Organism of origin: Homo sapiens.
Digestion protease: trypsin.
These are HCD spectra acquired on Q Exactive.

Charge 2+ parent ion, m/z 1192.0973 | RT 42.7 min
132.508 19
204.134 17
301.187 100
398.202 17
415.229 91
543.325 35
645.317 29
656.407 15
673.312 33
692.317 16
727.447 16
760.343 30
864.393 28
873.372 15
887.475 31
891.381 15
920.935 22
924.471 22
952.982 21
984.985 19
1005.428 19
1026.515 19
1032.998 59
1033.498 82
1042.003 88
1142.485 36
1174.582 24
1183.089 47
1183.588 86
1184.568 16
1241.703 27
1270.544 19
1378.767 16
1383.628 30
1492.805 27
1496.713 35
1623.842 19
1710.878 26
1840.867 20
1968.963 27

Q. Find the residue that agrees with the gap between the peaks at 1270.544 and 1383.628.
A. A gap of 113.084 fits leucine or isoleucine (L/I), residue mass 113.084.

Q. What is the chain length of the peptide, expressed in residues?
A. 23 residues long.

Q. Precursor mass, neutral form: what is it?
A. The m/z less the proton mass (1.00728), all multiplied by 2, is 2382.180 Da.

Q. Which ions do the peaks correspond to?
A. 204.134 is y2, 301.187 is y3, 398.202 is y4-NH3, 415.229 is y4, 543.325 is y5, 645.317 is a6, 656.407 is y6, 673.312 is b6, 692.317 is b14++, 727.447 is y7, 760.343 is b7, 864.393 is b17++, 873.372 is b8-H2O, 887.475 is y8, 891.381 is b8, 920.935 is b18++, 924.471 is y18++, 952.982 is y19++, 984.985 is b19++, 1005.428 is b10, 1026.515 is y20++, 1032.998 is b20-H2O++, 1033.498 is b20-NH3++, 1042.003 is b20++, 1142.485 is b11, 1183.089 is prec-H2O++, 1183.588 is prec-NH3++, 1241.703 is y12, 1270.544 is b13, 1378.767 is y13, 1383.628 is b14, 1492.805 is y15, 1496.713 is b15, 1623.842 is y16, 1710.878 is y17, 1840.867 is b18, 1968.963 is b19

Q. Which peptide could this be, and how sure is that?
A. MSIFGHSMGGHGALIC(cam)ALKNPGK
Match probability: 0.99